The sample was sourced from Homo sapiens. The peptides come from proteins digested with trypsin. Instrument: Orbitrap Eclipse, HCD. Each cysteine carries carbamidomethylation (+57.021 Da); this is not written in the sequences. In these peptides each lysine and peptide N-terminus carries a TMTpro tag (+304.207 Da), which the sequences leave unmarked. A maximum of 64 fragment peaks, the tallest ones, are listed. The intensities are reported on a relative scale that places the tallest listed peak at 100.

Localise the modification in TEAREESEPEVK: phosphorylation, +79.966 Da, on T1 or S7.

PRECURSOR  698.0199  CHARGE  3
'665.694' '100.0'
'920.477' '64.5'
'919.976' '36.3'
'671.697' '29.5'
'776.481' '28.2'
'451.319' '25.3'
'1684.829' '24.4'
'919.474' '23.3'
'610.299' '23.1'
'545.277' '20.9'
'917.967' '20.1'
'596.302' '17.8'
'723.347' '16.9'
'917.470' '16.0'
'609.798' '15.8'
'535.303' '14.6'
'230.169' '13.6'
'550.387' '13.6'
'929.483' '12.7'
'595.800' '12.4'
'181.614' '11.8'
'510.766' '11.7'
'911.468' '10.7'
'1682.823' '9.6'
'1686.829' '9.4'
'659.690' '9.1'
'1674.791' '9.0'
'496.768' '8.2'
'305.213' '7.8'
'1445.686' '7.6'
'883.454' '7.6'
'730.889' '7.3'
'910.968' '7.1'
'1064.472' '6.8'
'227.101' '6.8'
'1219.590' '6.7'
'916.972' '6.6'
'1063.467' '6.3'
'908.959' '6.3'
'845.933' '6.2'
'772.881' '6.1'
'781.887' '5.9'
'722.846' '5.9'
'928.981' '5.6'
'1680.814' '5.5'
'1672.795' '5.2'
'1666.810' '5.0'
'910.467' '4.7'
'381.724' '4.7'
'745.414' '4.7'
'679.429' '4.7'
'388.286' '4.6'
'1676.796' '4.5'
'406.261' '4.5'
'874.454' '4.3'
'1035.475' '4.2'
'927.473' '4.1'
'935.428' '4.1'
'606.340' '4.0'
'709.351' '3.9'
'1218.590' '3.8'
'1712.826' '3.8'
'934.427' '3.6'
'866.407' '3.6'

Ion(s) b4^2+ at 381.724, b6^2+ at 510.766 and b2 at 535.303: match for S7, no match for T1. S7 is the modified position, so the peptide reads TEAREES[Phospho]EPEVK.

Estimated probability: 0.99
Ion assignments: {"451.319": "y1", "550.387": "y2", "679.429": "y3", "776.481": "y4", "406.261": "b1", "535.303": "b2", "606.340": "b3", "381.724": "b4^2+", "510.766": "b6^2+", "745.414": "b4-NH3", "874.454": "b5-NH3", "545.277": "b7-H3PO4^2+", "1218.590": "b8-H3PO4", "609.798": "b8-H3PO4^2+", "722.846": "b10-H3PO4^2+", "305.213": "tag ion", "610.299": "b8-H3PO4^2+ M+1"}